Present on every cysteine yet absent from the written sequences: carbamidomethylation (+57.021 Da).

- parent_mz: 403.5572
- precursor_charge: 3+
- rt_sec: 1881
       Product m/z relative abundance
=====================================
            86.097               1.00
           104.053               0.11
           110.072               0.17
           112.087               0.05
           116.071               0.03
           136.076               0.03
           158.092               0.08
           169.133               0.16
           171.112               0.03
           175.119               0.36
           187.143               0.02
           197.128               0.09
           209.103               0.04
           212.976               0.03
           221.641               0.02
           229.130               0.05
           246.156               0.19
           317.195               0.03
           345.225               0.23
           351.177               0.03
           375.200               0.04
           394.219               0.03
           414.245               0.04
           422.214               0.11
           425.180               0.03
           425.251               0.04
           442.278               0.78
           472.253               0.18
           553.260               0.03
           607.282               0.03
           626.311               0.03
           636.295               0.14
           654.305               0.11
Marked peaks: 175.12 (y1 +R); 246.16 (y2 +A); 345.23 (y3 +V); 442.28 (y4 +P); 221.64 (y4++); 351.18 (b4); 422.21 (b5 +A); 553.26 (b6 +M); 654.31 (b7 +T); 158.09 (y1-NH3); 229.13 (y2-NH3); 425.25 (y4-NH3); 636.30 (b7-H2O); 394.22 (a5); 626.31 (a7); 169.13 (int PV-CO); 171.11 (int VA); 197.13 (int PV); 209.10 (int HA); 86.10 (immonium L/I); 104.05 (immonium M); 110.07 (immonium H); 112.09 (immonium R-NH3)
Sequence: GGVHAMTLPVAR (90%) / GGVHAMTIPVAR (10%)
Modified residues: none
Molecular formula: C52H89N17O14S
Precursor mass error: +0.2 ppm
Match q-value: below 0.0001
Measured neutral mass: 1207.650 Da

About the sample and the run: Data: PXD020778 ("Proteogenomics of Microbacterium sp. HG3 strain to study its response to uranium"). Derived from Microbacterium sp. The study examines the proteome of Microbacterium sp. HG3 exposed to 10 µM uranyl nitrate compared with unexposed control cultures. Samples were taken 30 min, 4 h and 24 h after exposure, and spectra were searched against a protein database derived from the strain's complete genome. The sample: strain: HG3. Proteins were cut into peptides with trypsin. Instrument of acquisition: Q Exactive HF.